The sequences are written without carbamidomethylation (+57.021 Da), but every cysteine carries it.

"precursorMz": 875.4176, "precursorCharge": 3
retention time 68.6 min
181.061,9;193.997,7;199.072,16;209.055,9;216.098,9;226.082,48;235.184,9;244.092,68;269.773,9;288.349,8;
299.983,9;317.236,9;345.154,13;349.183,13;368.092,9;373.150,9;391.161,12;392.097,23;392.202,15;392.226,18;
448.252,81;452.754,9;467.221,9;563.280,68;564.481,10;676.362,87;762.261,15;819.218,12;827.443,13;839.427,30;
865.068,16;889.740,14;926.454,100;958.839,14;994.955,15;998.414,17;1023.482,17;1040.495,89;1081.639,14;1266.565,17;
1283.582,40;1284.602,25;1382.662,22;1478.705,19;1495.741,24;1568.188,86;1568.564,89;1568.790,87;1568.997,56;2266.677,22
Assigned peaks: 216.10 = a2 | 226.08 = b2-18 | 244.09 = b2 | 349.18 = y3 | 373.15 = b3-18 | 391.16 = b3 | 448.25 = y4 | 563.28 = y5 | 676.36 = y6 | 839.43 = y7 | 926.45 = y8 | 998.41 = b9-18 | 1023.48 = y9-17 | 1040.50 = y9 | 1266.57 = y11-17 | 1283.58 = y11 | 1382.66 = y12 | 1478.71 = y13-17 | 1495.74 = y13
Candidate: ENFAGCIHSILVNENSYLDVSSR 0.99
Modified residues: only the fixed ones; Formula: C112H174N32O39S; Calculated monoisotopic mass: 2623.2337 Da; Precursor mass error: -1.0 ppm; Intensity explained: 53%; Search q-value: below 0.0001; Observed mass: 2623.231 Da; Residues whose order the peaks leave open: E1-N2, A4-I10, N13-E14, S21-R23

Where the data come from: Taxon: Schistosoma mansoni. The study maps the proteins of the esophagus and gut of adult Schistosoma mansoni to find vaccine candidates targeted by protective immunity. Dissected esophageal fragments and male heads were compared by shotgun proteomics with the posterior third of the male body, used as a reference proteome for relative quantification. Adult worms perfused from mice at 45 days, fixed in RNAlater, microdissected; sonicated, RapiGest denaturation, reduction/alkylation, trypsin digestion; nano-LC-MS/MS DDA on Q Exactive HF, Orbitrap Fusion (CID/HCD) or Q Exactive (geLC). Sample conditions: material: esophageal fragment; time: adult, 45 days after mouse infection. Digestion of the proteins employed trypsin.